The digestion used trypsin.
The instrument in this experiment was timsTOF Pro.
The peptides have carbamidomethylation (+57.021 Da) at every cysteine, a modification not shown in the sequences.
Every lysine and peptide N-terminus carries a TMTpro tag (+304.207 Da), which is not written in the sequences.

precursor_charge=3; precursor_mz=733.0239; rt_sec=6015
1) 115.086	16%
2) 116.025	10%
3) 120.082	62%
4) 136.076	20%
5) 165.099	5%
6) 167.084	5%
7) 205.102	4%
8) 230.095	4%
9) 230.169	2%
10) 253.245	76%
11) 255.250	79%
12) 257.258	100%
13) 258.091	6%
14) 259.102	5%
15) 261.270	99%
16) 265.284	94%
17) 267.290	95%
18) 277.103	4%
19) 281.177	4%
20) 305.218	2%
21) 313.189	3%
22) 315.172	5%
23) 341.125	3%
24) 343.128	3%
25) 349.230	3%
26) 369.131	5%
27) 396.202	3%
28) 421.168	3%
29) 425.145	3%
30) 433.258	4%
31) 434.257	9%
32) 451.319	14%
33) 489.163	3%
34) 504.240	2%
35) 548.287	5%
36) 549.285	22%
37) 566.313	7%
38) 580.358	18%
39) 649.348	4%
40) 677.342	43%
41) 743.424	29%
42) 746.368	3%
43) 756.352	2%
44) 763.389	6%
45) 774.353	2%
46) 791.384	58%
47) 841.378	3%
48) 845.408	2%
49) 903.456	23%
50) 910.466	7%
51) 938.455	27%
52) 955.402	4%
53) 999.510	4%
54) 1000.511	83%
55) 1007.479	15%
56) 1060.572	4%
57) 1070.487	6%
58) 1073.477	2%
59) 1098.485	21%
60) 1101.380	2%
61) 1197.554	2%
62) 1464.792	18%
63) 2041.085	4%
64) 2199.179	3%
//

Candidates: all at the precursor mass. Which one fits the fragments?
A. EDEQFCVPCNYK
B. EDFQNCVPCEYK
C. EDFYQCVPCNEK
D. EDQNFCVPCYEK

D
Number of matched b and y ions: 3 for A, 9 for B, 4 for C and 12 for D.

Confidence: confident
Ion assignments:
120.082,imm F
136.076,imm Y
434.257,b1
451.319,y1
549.285,b2
580.358,y2
649.348,a3
677.342,b3
743.424,y3
763.389,a4
774.353,b4-NH3
791.384,b4
903.456,y4
938.455,b5
1000.511,y5
1070.487,a6
1098.485,b6
1197.554,b7